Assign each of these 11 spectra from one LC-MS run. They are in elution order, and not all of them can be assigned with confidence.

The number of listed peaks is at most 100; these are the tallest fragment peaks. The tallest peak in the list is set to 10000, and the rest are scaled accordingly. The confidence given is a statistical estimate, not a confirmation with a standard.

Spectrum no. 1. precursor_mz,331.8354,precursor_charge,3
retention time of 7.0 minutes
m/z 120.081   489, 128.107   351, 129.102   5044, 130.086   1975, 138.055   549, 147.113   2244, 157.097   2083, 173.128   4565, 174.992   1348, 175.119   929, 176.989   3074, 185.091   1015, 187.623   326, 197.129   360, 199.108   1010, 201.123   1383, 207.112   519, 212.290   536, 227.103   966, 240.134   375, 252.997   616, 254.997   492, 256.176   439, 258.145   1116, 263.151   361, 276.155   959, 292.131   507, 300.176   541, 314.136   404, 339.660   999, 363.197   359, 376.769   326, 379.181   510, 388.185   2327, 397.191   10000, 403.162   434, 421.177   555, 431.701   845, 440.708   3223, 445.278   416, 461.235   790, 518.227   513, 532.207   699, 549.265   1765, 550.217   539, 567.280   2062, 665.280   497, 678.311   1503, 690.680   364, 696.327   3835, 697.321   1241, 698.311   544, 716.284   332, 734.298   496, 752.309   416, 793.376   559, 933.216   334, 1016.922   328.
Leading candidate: ISPEM[+31.9898]KEK (probable, 90%)
Precursor mass error: -0.5 ppm
Cleavages seen: 6 of 7
What each peak is: 129.102 [y1-H2O] | 130.086 [y1-NH3] | 147.113 [y1] | 157.097 [internal SP-CO] | 173.128 [a2] | 185.091 [internal SP] | 199.108 [internal PE-CO] | 201.123 [b2] | 227.103 [internal PE] | 258.145 [y2-H2O] | 276.155 [y2] | 292.131 [internal M[+31.9898]K] | 314.136 [internal SPE] | 339.660 [y5-H2O^2] | 388.185 [y6-H2O^2] | 397.191 [y6^2] | 403.162 [internal EM[+31.9898]K-H2O] | 421.177 [internal EM[+31.9898]K] | 431.701 [y7-H2O^2] | 440.708 [y7^2] | 518.227 [internal PEM[+31.9898]K] | 549.265 [y4-H2O] | 550.217 [internal EM[+31.9898]KE] | 567.280 [y4] | 678.311 [y5-H2O] | 696.327 [y5] | 793.376 [y6]

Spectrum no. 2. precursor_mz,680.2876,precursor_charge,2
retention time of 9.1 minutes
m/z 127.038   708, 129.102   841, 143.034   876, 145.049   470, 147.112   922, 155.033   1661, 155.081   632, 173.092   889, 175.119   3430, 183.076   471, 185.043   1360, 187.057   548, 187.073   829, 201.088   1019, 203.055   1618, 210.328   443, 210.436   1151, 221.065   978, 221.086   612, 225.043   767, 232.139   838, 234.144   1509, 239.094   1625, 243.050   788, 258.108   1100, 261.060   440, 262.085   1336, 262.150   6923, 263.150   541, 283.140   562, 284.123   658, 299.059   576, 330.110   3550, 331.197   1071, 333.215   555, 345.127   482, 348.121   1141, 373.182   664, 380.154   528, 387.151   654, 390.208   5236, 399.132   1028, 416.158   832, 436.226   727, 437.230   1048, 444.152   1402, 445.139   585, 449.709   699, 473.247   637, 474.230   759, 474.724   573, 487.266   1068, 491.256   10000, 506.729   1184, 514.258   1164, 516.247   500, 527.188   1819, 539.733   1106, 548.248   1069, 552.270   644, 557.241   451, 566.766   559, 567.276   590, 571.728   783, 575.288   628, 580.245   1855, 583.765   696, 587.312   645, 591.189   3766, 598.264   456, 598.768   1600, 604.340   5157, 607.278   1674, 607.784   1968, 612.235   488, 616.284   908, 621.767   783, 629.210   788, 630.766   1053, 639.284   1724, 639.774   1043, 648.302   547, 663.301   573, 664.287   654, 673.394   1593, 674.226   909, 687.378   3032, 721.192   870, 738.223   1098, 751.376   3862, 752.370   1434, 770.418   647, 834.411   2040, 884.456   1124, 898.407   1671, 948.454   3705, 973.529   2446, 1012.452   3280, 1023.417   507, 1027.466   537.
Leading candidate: EAM[+15.9949]NM[+31.9898]MLTQSR (uncertain, 55%); EAM[+15.9949]NMM[+31.9898]LTQSR (outside chance, 35%)
The doubt is over which residue is modified.
What each peak is for the first candidate: 173.092 [a2] | 175.119 [y1] | 183.076 [b2-H2O] | 201.088 [b2] | 262.150 [y2] | 284.123 [b3-CH4SO] | 330.110 [b3-H2O] | 348.121 [b3] | 373.182 [y3-NH3] | 390.208 [y3] | 444.152 [b4-H2O] | 445.139 [b4-NH3] | 449.709 [y7^2] | 473.247 [y4-H2O] | 474.230 [y4-NH3] | 491.256 [y4] | 506.729 [y8^2] | 548.248 [y9-CH4SO^2] | 571.728 [y9-NH3^2] | 580.245 [y9^2] | 587.312 [y5-NH3] | 604.340 [y5] | 738.223 [b6-H2O] | 898.407 [y7] | 1012.452 [y8]

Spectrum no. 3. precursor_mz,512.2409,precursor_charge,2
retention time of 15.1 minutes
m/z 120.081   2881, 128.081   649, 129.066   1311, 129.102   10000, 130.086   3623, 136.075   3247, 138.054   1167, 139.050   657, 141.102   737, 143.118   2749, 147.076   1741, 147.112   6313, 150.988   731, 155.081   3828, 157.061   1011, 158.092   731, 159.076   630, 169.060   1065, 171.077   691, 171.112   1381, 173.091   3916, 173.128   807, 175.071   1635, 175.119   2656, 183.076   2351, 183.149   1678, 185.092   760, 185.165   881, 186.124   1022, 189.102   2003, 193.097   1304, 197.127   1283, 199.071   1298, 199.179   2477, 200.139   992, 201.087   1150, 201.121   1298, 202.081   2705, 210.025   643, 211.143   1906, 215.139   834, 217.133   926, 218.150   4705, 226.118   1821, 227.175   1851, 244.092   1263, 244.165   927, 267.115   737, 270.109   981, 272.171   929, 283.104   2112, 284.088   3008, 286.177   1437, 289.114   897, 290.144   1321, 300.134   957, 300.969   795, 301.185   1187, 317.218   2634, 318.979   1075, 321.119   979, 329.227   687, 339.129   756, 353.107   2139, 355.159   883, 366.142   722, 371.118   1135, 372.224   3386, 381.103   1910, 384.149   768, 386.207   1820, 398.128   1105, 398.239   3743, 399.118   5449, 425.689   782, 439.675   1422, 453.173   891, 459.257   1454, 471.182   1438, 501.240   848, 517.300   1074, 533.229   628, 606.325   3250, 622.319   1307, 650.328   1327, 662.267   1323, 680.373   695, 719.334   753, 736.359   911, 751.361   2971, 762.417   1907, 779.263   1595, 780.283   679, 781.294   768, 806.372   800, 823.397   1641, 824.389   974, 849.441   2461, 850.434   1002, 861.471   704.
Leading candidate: EASNSW[+31.9898]VAK (probable, 90%)
Precursor mass error: +0.4 ppm
Cleavages seen: 6 of 8
What each peak is: 129.102 [y1-H2O] | 130.086 [y1-NH3] | 147.112 [y1] | 173.091 [a2] | 183.076 [b2-H2O] | 200.139 [y2-H2O] | 201.087 [b2] | 201.121 [y2-NH3] | 218.150 [y2] | 270.109 [b3-H2O] | 289.114 [internal SNS] | 317.218 [y3] | 384.149 [b4-H2O] | 471.182 [b5-H2O] | 622.319 [y5] | 719.334 [y6-NH3] | 736.359 [y6] | 806.372 [y7-NH3] | 823.397 [y7]

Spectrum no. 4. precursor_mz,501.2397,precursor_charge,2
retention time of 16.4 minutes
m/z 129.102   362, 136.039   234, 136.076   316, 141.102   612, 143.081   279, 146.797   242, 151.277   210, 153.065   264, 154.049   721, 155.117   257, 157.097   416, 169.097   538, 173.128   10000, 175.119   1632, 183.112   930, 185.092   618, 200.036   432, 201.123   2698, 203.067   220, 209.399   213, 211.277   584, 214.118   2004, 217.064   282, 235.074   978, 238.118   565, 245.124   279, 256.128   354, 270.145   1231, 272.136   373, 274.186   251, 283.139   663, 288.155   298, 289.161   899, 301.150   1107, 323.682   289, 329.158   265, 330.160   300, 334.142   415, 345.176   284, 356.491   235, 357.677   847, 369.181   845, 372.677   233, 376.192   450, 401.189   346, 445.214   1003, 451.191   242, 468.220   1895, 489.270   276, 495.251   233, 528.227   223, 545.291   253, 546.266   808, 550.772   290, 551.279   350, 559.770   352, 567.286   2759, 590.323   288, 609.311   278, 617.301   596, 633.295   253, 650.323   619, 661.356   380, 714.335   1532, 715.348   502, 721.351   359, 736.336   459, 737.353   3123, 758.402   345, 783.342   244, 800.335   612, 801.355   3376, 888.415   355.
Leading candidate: SLSM[+31.9898]VYNR (probable, 90%)
Precursor mass error: +0.1 ppm
Cleavages seen: 5 of 7
What each peak is: 136.076 [Imm-Y] | 173.128 [a2] | 175.119 [y1] | 183.112 [b2-H2O] | 201.123 [b2] | 270.145 [b3-H2O] | 272.136 [y2-NH3] | 288.155 [b3] | 289.161 [y2] | 451.191 [b4] | 714.335 [y5] | 783.342 [y6-H2O] | 801.355 [y6]

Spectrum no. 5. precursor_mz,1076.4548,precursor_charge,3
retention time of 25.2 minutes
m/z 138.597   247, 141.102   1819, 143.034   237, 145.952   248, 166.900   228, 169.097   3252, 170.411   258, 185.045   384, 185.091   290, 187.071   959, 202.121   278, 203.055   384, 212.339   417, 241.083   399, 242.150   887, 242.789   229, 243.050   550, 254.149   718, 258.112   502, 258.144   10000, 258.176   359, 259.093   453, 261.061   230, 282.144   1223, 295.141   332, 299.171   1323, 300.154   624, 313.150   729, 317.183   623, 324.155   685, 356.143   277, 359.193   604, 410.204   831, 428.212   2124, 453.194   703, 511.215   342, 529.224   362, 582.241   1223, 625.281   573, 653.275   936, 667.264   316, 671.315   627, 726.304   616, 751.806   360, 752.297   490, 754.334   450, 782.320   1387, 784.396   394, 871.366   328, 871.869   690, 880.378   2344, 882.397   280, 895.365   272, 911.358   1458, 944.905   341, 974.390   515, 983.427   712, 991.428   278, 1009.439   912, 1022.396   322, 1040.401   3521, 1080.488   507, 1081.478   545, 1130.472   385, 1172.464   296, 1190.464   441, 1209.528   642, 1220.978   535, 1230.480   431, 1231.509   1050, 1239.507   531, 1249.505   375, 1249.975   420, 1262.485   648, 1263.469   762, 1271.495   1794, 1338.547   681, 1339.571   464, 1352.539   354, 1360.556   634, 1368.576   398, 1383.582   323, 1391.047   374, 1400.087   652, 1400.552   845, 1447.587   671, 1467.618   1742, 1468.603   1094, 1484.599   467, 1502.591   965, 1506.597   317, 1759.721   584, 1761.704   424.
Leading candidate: EGLQPPEEEAEEEPSQSETM[+15.9949]TQEHETPAA isolated at M+1 (secure, 99%)
Cleavages seen: 18 of 28
What each peak is: 141.102 [internal PA-CO] | 169.097 [internal PA] | 185.091 [internal PS] | 187.071 [b2] | 241.083 [internal EE-H2O] | 242.150 [internal LQ] | 258.144 [y3] | 259.093 [internal EE] | 282.144 [b3-H2O] | 299.171 [internal GLQ] | 300.154 [b3] | 313.150 [y6^2] | 324.155 [internal PPE] | 356.143 [internal PEE] | 359.193 [y4] | 410.204 [b4-H2O] | 428.212 [b4] | 453.194 [internal PPEE] | 529.224 [internal PSQSE] | 582.241 [internal PPEEE] | 653.275 [internal PPEEEA] | 754.334 [y7] | 871.366 [y16-H2O^2] | 871.869 [y16-NH3^2] | 880.378 [y16^2] | 882.397 [y8] | 944.905 [y17^2] | 983.427 [y9] | 991.428 [b9-H2O] | 1009.439 [b9] | 1080.488 [b10] | 1130.472 [y10] | 1209.528 [b11] | 1231.509 [y11] | 1338.547 [b12] | 1360.556 [y12] | 1391.047 [y25-H2O^2] | 1400.087 [y25^2] | 1447.587 [y13] | 1467.618 [b13] | 1759.721 [y16]

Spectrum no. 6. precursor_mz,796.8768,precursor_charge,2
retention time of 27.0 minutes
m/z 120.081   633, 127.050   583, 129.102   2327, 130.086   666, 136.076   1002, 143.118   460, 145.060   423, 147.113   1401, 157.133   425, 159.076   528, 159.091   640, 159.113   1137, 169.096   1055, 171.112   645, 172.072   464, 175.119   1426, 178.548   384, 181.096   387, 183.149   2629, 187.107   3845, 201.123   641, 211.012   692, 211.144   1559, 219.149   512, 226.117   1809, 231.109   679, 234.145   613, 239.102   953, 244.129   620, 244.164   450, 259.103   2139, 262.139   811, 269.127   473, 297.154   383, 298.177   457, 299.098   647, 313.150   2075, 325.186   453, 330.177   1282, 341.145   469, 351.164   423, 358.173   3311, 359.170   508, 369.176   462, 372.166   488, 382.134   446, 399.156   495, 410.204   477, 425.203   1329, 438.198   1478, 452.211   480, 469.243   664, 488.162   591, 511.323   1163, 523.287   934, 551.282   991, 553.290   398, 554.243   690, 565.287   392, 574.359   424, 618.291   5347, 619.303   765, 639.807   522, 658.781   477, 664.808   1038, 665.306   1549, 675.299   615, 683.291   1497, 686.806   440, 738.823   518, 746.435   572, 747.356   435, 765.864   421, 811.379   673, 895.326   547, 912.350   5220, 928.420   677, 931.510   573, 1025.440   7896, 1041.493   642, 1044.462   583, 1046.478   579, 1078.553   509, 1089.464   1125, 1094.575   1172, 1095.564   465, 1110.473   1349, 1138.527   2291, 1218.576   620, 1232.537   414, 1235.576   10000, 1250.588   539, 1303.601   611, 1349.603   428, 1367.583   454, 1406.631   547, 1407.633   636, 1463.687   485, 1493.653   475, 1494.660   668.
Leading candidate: VSGNPILNDEEYDK (secure, 99%)
Precursor mass error: +1.5 ppm
Cleavages seen: 12 of 13
What each peak is: 127.050 [internal SG-H2O] | 129.102 [y1-H2O] | 130.086 [y1-NH3] | 136.076 [Imm-Y] | 145.060 [internal SG] | 147.113 [y1] | 159.113 [a2] | 169.096 [b2-H2O] | 172.072 [internal GN] | 183.149 [internal PI-CO] | 187.107 [b2] | 211.144 [internal PI] | 226.117 [b3-H2O] | 244.129 [b3] | 259.103 [internal SGN] | 262.139 [y2] | 325.186 [internal NPI] | 330.177 [a4] | 341.145 [b4-NH3] | 358.173 [b4] | 425.203 [y3] | 438.198 [b5-NH3] | 488.162 [internal NDEE] | 551.282 [b6-NH3] | 554.243 [y4] | 618.291 [y10^2] | 683.291 [y5] | 738.823 [y13-NH3^2] | 895.326 [y7-NH3] | 912.350 [y7] | 1025.440 [y8] | 1138.527 [y9] | 1235.576 [y10] | 1349.603 [y11] | 1406.631 [y12] | 1407.633 [y12 13C] | 1493.653 [y13] | 1494.660 [y13 13C]

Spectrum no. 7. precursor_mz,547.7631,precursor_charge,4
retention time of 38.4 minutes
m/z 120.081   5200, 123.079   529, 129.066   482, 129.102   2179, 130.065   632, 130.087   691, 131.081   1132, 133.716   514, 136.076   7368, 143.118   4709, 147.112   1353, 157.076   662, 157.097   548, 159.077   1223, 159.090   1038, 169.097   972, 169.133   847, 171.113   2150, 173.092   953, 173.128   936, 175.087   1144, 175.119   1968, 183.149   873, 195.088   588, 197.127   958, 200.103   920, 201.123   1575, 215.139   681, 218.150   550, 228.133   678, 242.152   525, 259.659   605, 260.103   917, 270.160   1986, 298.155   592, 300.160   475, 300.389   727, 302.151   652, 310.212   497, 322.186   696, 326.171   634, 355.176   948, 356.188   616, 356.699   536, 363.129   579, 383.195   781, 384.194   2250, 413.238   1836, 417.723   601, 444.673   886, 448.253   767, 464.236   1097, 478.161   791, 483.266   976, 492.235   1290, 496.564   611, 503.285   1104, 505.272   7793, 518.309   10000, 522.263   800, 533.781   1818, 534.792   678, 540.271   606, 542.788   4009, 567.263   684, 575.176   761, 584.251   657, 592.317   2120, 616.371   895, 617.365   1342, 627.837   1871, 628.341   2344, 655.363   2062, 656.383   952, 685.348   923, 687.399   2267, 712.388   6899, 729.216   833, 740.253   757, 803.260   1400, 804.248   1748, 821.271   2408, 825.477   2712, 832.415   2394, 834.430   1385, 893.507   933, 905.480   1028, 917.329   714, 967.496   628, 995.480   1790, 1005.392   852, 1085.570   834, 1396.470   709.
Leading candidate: AGSM[+15.9949]DNGDGIAVGW[+15.9949]LGHPVFR (favoured, 75%)
What each peak is: 120.081 [Imm-F] | 129.066 [b2] | 159.090 [Imm-W] | 175.119 [y1] | 228.133 [internal AVG] | 259.659 [y4^2] | 322.186 [y2] | 356.699 [y6^2] | 363.129 [b4] | 413.238 [y7^2] | 478.161 [b5] | 518.309 [y4] | 542.788 [y9^2] | 575.176 [b6-NH3] | 592.317 [y10^2] | 627.837 [y11^2] | 628.341 [y11^2 13C] | 655.363 [y5] | 712.388 [y6] | 803.260 [b9-H2O] | 804.248 [b9-NH3] | 821.271 [b9] | 825.477 [y7] | 917.329 [b10-NH3] | 1005.392 [b11]

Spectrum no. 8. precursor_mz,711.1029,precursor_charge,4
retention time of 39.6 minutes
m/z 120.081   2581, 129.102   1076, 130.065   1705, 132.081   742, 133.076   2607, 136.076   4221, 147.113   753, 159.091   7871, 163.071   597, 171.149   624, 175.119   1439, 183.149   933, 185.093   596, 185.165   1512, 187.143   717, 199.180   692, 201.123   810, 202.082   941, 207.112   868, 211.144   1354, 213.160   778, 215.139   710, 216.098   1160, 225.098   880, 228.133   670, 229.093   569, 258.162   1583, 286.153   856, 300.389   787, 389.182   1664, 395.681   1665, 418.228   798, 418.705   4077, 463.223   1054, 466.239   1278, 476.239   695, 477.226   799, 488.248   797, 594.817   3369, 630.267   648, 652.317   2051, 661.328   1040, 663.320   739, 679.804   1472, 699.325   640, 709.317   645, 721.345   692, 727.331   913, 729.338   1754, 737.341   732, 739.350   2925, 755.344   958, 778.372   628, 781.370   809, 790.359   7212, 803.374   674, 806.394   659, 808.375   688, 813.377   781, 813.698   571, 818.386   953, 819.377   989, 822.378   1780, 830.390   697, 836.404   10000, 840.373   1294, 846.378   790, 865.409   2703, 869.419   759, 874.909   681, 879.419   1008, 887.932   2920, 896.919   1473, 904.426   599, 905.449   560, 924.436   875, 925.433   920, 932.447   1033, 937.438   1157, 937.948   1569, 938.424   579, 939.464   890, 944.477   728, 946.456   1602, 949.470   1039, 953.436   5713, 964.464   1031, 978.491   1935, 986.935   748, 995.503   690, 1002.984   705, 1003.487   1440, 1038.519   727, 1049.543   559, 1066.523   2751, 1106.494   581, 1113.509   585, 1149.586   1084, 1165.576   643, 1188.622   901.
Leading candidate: IFREDEYLVNM[+15.9949]QHTVIPSWYQR isolated at M+1 (probable, 85%); IFREDEYLVNMQH[+15.9949]TVIPSWYQR isolated at M+1 (outside chance, 10%)
The doubt is over which residue is modified.
Cleavages seen: 14 of 21
What each peak is for the first candidate: 120.081 [Imm-F] | 136.076 [Imm-Y] | 159.091 [Imm-W] | 175.119 [y1] | 183.149 [internal IP-CO] | 185.093 [internal PS] | 185.165 [internal LV-CO] | 201.123 [internal TV] | 211.144 [internal IP] | 213.160 [internal LV] | 286.153 [y2-NH3] | 418.705 [y6^2] | 466.239 [y3] | 477.226 [b7^2] | 652.317 [y4] | 661.328 [b5] | 721.345 [y5-H2O] | 739.350 [y5] | 781.370 [y12^2] | 790.359 [b6] | 818.386 [y6-H2O] | 819.377 [y6-NH3] | 836.404 [y6] | 879.419 [y14-NH3^2] | 887.932 [y14^2] | 896.919 [b14^2] | 925.433 [a7] | 932.447 [y7-NH3] | 937.438 [b15-H2O^2] | 937.948 [b15-NH3^2] | 944.477 [y15^2] | 946.456 [b15^2] | 949.470 [y7] | 953.436 [b7] | 1002.984 [b16^2] | 1003.487 [b16^2 13C] | 1038.519 [a8] | 1066.523 [b8] | 1149.586 [y9] | 1165.576 [b9]

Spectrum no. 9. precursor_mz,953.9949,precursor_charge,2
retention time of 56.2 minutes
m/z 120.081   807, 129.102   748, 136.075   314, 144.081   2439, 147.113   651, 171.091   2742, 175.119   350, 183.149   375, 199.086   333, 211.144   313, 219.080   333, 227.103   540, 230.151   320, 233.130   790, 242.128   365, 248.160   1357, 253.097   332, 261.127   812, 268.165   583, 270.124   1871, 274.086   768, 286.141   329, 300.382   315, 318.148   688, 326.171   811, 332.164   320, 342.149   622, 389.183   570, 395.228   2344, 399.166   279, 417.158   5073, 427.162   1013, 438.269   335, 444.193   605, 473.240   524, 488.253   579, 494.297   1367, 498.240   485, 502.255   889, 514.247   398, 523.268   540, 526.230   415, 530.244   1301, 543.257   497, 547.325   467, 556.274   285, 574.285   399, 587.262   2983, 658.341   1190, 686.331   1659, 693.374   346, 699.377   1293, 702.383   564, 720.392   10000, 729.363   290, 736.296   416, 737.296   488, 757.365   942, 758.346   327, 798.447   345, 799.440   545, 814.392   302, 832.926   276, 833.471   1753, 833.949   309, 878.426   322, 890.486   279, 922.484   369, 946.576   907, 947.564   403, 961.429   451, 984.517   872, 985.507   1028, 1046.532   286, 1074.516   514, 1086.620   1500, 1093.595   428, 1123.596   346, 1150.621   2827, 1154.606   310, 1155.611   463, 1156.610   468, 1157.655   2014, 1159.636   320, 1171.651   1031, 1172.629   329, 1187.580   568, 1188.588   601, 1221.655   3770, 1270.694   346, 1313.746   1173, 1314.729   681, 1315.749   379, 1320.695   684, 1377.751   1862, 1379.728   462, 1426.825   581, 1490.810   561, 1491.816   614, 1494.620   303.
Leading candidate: [+27.9949]-WAMLGVAGM[+15.9949]LLPEVFTK (probable, 90%)
Precursor mass error: +1.0 ppm
Cleavages seen: 13 of 16
What each peak is: 120.081 [Imm-F] | 129.102 [y1-H2O] | 147.113 [y1] | 183.149 [internal LP-CO] | 211.144 [internal LP] | 227.103 [internal PE] | 230.151 [y2-H2O] | 233.130 [internal M[+15.9949]L-CO] | 248.160 [y2] | 261.127 [internal M[+15.9949]L] | 318.148 [internal GM[+15.9949]L] | 326.171 [internal PEV] | 389.183 [internal AGM[+15.9949]L] | 395.228 [y3] | 417.158 [b3] | 473.240 [internal PEVF] | 494.297 [y4] | 530.244 [b4] | 574.285 [internal PEVFT] | 587.262 [b5] | 658.341 [a6] | 686.331 [b6] | 702.383 [y6-H2O] | 720.392 [y6] | 757.365 [b7] | 814.392 [b8] | 833.471 [y7] | 946.576 [y8] | 961.429 [b9] | 1074.516 [b10] | 1086.620 [y10-CH4SO] | 1093.595 [y9] | 1123.596 [b11-CH4SO] | 1150.621 [y10] | 1157.655 [y11-CH4SO] | 1187.580 [b11] | 1188.588 [b11 13C] | 1221.655 [y11] | 1313.746 [y13-CH4SO] | 1377.751 [y13] | 1426.825 [y14-CH4SO] | 1490.810 [y14] | 1491.816 [y14 13C]

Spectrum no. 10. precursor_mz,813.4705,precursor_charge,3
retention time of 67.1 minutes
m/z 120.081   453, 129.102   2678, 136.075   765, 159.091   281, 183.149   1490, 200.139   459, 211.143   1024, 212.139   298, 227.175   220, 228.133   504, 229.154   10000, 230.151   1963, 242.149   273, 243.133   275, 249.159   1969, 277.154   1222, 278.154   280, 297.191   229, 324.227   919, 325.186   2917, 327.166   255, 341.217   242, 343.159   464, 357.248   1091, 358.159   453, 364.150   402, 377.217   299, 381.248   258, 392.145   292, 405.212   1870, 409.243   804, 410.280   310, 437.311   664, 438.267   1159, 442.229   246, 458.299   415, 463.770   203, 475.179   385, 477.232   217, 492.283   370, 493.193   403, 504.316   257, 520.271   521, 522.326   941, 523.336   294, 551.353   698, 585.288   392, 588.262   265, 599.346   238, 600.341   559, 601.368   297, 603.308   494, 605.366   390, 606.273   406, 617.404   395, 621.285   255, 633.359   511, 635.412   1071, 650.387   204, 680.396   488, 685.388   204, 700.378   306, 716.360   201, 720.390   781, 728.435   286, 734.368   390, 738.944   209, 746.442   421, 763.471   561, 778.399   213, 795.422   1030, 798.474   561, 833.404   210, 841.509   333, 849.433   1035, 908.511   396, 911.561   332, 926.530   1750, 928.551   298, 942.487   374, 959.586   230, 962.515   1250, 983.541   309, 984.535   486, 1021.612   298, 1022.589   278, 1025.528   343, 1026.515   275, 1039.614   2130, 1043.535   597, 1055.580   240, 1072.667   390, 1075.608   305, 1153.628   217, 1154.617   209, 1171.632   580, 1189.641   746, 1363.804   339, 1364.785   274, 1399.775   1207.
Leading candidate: YIQPTPILLPINILEDFTKPL (secure, 99%)
Precursor mass error: +1.0 ppm
Cleavages seen: 14 of 20
What each peak is: 120.081 [Imm-F] | 136.075 [Imm-Y] | 200.139 [internal IN-CO] | 211.143 [y2-H2O] | 212.139 [internal TK-H2O] | 227.175 [internal IL] | 228.133 [internal IN] | 229.154 [y2] | 230.151 [internal TK] | 242.149 [internal IQ] | 243.133 [internal LE] | 249.159 [a2] | 277.154 [b2] | 324.227 [internal PIL] | 325.186 [internal PIN] | 327.166 [internal QPT] | 341.217 [internal INI] | 357.248 [y3] | 358.159 [internal LED] | 364.150 [internal DFT] | 377.217 [a3] | 392.145 [internal EDF] | 405.212 [b3] | 409.243 [internal PTPI] | 437.311 [internal PILL] | 438.267 [internal LPIN] | 458.299 [y4] | 493.193 [internal EDFT] | 522.326 [internal PTPIL] | 551.353 [internal PINIL] | 603.308 [b5] | 605.366 [y5] | 635.412 [internal PTPILL] | 680.396 [internal PINILE] | 720.390 [y6] | 849.433 [y7] | 926.530 [b8] | 962.515 [y8] | 1021.612 [b9-H2O] | 1022.589 [b9-NH3] | 1039.614 [b9] | 1075.608 [y9] | 1171.632 [y10-H2O] | 1189.641 [y10] | 1363.804 [b12] | 1399.775 [y12]

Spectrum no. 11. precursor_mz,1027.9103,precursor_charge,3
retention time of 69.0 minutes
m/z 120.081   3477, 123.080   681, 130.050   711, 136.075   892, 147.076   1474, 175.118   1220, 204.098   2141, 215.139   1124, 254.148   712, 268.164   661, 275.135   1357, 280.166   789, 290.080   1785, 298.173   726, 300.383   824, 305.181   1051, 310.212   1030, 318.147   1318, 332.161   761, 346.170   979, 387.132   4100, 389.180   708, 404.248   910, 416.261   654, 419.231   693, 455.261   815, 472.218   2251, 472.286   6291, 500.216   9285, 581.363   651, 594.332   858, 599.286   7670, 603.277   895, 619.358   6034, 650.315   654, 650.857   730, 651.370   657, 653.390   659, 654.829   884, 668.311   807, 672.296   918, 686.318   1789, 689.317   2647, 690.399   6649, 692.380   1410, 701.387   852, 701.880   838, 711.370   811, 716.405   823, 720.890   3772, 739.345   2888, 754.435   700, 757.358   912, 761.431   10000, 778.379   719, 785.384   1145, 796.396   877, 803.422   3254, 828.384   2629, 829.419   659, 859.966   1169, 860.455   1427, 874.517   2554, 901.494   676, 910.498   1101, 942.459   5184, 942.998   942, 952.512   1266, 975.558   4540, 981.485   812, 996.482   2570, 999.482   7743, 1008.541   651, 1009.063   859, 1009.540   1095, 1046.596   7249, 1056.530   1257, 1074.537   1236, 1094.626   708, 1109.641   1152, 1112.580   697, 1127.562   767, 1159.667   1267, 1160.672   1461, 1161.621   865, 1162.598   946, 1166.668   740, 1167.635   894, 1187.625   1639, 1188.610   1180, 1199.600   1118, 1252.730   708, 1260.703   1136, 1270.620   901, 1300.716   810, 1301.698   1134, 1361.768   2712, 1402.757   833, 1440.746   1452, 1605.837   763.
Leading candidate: M[+15.9949]GIDGLSIGTILLTGFITTLATLAAFPVTR isolated at M+2 (secure, 99%)
Cleavages seen: 16 of 29
What each peak is: 120.081 [Imm-F] | 175.118 [y1] | 254.148 [b3-CH4SO] | 280.166 [internal PVT-H2O] | 298.173 [internal PVT] | 318.147 [b3] | 419.231 [internal LTGF] | 455.261 [y4-NH3] | 472.286 [y4] | 603.277 [b6] | 619.358 [y5] | 672.296 [b7-H2O] | 690.399 [y6] | 761.431 [y7] | 785.384 [b8-H2O] | 874.517 [y8] | 975.558 [y9] | 1046.596 [y10] | 1056.530 [b11-H2O] | 1074.537 [b11] | 1159.667 [y11] | 1160.672 [y11 13C] | 1187.625 [b12] | 1300.716 [b13] | 1361.768 [y13] | 1605.837 [b16]

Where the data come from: Sample organism: Arabidopsis thaliana. Sample details: strain: Col-0; genotype: wild type; material: thylakoid stroma lamellae fraction. Proteins were subjected to digestion with trypsin. The mass spectrometer used was Q Exactive, with HCD as the fragmentation method.